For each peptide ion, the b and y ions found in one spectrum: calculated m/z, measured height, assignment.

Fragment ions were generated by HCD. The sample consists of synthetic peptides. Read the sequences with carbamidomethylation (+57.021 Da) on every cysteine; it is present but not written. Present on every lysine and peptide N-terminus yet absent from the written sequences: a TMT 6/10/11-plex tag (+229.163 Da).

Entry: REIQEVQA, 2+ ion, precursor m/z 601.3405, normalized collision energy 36
  [218.114] 9 (y2)
  [378.732] 15 (b4++)
  [386.271] 4 (b1)
  [443.253] 100 (b5++)
  [492.787] 28 (b6++)
  [515.314] 5 (b2)
  [556.817] 35 (b7++)
  [628.398] 6 (b3)
  [756.457] 8 (b4)
  [885.499] 58 (b5)
  [984.568] 20 (b6)

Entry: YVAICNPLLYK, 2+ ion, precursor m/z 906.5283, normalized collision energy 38
  [376.276] 59 (y1)
  [393.234] 85 (b1)
  [492.302] 67 (b2)
  [539.339] 67 (y2)
  [563.339] 100 (b3)
  [652.423] 39 (y3)
  [676.423] 51 (b4)
  [765.507] 6 (y4)
  [836.454] 24 (b5)
  [862.560] 55 (y5)
  [950.497] 45 (b6)
  [976.603] 11 (y6)
  [1047.549] 5 (b7)
  [1136.634] 16 (y7)
  [1160.634] 13 (b8)
  [1249.718] 8 (y8)
  [1273.718] 9 (b9)
  [1320.755] 9 (y9)
  [1419.823] 7 (y10)
  [1436.781] 2 (b10)

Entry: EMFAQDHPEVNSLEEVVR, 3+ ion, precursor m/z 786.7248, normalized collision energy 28
  [175.119] 15 (y1)
  [502.298] 8 (y4)
  [544.755] 69 (b7++)
  [631.341] 8 (y5)
  [635.836] 69 (y11++)
  [637.322] 15 (b3)
  [657.803] 31 (b9++)
  [704.365] 23 (y12++)
  [707.337] 23 (b10++)
  [708.359] 8 (b4)
  [744.425] 8 (y6)
  [764.359] 8 (b11++)
  [831.457] 15 (y7)
  [836.417] 15 (b5)
  [928.938] 15 (b14++)
  [945.500] 31 (y8)
  [951.444] 77 (b6)
  [993.459] 15 (b15++)
  [1042.993] 8 (b16++)
  [1044.568] 23 (y9)
  [1088.503] 38 (b7)
  [1173.611] 15 (y10)
  [1270.664] 100 (y11)